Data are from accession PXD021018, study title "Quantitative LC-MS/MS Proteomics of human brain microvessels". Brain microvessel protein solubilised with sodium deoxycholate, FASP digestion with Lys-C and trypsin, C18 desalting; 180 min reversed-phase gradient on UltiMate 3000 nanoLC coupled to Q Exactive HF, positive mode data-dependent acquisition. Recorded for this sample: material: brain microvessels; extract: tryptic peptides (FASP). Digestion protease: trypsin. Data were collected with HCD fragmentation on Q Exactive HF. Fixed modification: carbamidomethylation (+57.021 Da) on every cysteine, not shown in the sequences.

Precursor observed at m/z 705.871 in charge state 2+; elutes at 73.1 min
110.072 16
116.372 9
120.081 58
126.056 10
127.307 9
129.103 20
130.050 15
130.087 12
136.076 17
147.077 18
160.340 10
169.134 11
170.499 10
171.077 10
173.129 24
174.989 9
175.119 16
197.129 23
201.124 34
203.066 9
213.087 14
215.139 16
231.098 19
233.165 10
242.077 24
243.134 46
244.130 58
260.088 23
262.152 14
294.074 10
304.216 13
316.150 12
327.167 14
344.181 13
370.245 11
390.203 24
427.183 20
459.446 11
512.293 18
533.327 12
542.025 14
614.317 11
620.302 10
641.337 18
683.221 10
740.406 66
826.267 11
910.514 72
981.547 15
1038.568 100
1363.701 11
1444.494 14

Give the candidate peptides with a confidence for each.
GDSLGAGIVEHLSR (0.99)

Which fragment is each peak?
1038.568 y10, 910.514 y8, 740.406 y6, 242.077 b3-H2O, 260.088 b3, 641.337 y5, 512.293 y4, 175.119 y1, 110.072 imm(H), 981.547 y9, 262.152 y2, 316.150 DSL internal